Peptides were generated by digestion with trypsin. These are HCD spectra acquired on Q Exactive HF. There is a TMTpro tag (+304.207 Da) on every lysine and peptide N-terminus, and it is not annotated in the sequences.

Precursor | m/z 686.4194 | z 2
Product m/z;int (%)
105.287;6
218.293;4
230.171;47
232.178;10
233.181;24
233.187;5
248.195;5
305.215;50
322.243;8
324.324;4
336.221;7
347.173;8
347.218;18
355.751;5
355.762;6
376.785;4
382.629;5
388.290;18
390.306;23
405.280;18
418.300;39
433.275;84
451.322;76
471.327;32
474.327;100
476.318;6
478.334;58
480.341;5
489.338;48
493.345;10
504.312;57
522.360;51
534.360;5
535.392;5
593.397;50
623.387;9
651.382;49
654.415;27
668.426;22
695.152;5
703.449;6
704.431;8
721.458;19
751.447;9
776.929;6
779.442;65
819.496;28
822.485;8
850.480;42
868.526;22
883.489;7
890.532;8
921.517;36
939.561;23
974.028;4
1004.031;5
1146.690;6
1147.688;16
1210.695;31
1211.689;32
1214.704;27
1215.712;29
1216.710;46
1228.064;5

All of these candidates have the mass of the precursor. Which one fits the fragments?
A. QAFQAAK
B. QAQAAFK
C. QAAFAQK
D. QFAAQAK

Select A (QAFQAAK). Tally of matched b and y ions: 12 for A, 6 for B, 6 for C and 8 for D.

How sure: 0.99
Explained peaks: [(305.215, "whole tag"), (347.173, "internal-AFQ"), (405.280, "a1"), (433.275, "b1"), (451.322, "y1"), (476.318, "a2"), (504.312, "b2"), (522.360, "y2"), (593.397, "y3"), (623.387, "a3"), (651.382, "b3"), (703.449, "y4-18"), (704.431, "y4-17"), (721.458, "y4"), (751.447, "a4"), (779.442, "b4"), (822.485, "a5"), (850.480, "b5"), (868.526, "y5"), (921.517, "b6"), (939.561, "y6")]